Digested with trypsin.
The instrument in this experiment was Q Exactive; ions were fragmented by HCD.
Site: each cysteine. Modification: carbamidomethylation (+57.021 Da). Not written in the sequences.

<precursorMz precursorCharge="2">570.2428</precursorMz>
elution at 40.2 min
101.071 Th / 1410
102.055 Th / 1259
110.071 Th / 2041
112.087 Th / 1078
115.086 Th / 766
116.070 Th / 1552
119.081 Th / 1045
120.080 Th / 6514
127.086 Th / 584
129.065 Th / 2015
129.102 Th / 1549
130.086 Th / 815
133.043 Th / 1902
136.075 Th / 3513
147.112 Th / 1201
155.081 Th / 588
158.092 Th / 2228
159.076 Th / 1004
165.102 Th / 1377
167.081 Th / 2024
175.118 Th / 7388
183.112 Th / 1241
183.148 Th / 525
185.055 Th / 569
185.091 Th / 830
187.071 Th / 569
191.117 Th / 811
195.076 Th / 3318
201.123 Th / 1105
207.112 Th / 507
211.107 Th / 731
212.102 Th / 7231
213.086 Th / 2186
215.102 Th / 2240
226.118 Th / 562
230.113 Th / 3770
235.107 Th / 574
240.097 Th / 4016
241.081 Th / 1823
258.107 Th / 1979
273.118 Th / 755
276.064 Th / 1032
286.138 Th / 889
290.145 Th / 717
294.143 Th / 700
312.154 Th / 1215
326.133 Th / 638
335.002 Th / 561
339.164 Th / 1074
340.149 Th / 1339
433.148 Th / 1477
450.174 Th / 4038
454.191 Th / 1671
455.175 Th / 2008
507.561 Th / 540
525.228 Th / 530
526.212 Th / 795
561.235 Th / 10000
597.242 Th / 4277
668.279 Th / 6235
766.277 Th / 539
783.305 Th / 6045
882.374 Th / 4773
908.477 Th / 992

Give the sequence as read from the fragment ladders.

At charge 2+, a precursor m/z of 570.2428 gives a neutral mass of 1138.471 Da.

The y series is read from the C-terminus and starts from water plus a proton (19.018):
y1 175.118: +156.100 = R
y2 290.145: +115.027 = D
y3 450.174: +160.029 = C(+57.02)
y4 597.242: +147.068 = F
y5 668.279: +71.037 = A
y6 783.305: +115.026 = D
y7 882.374: +99.069 = V
Spacing between the final y ion and MH+: 257.10 = possibly A + W, or E + Q

The steps fix (257.10 Da)VDAFCDR, where a mass stands for residues that they leave open.

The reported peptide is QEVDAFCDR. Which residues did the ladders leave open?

The gap of 257.10 is QE, calculated 257.101.
Its calculated mass is 1138.471 Da, and the precursor gives 1138.471.

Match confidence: 0.99
Identified fragments: 175.118 -> y1 +R; 290.145 -> y2 +D; 450.174 -> y3 +C; 597.242 -> y4 +F; 668.279 -> y5 +A; 783.305 -> y6 +D; 882.374 -> y7 +V; 258.107 -> b2 +QE; 158.092 -> y1-NH3; 273.118 -> y2-NH3; 433.148 -> y3-NH3; 326.133 -> y5-NH3(2+); 766.277 -> y6-NH3; 240.097 -> b2-H2O; 241.081 -> b2-NH3; 339.164 -> b3-H2O; 340.149 -> b3-NH3; 454.191 -> b4-H2O; 455.175 -> b4-NH3; 525.228 -> b5-H2O; 526.212 -> b5-NH3; 101.071 -> a1; 230.113 -> a2; 561.235 -> precursor-H2O(2+); 159.076 -> int DA-CO; 187.071 -> int DA; 215.102 -> int VD; 276.064 -> int CD; 286.138 -> int VDA; 102.055 -> immonium E; 112.087 -> immonium R-NH3; 120.080 -> immonium F; 133.043 -> immonium C(cam)